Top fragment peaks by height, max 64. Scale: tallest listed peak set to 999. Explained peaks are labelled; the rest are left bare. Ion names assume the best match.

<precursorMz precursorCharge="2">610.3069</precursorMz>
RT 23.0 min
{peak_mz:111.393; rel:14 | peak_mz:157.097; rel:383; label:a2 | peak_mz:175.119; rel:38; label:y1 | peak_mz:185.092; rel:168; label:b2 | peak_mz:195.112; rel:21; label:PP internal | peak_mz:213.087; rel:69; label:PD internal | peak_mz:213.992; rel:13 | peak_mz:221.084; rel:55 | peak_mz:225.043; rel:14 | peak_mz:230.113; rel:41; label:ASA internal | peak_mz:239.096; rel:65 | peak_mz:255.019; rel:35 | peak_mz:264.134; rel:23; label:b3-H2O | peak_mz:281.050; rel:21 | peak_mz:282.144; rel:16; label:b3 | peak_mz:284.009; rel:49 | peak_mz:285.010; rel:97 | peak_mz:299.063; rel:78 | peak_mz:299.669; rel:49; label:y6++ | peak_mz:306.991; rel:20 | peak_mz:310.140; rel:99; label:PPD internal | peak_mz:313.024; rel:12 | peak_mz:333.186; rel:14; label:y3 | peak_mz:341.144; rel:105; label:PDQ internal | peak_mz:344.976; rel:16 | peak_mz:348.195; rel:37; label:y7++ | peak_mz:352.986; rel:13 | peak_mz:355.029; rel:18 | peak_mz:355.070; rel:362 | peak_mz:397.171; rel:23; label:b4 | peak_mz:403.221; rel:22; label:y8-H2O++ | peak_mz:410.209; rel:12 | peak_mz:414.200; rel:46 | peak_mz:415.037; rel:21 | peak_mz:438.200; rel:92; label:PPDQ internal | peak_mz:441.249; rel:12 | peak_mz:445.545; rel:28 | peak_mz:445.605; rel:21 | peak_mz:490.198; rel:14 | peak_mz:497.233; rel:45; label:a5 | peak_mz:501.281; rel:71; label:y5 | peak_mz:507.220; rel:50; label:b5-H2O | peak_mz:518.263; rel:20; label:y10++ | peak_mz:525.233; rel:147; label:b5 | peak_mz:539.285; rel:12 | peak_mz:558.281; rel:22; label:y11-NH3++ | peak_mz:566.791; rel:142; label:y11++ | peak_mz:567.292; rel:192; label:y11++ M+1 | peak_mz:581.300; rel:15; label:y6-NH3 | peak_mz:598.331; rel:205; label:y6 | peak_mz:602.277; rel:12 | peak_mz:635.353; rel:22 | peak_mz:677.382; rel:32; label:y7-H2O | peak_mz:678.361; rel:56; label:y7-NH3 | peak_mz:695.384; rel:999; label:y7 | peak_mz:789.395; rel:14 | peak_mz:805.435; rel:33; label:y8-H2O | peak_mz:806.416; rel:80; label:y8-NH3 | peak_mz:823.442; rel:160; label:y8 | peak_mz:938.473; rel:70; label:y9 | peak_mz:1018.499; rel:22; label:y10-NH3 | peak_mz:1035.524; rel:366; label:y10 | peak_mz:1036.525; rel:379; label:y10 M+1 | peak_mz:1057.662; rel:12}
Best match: SPPDQPPPASAR
Estimated confidence: 99%
Modified residues: none; Matched intensity: 80%; Bond coverage: 9 of 11

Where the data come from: The origin of the sample is Homo sapiens. The experiment used HCD for fragmentation.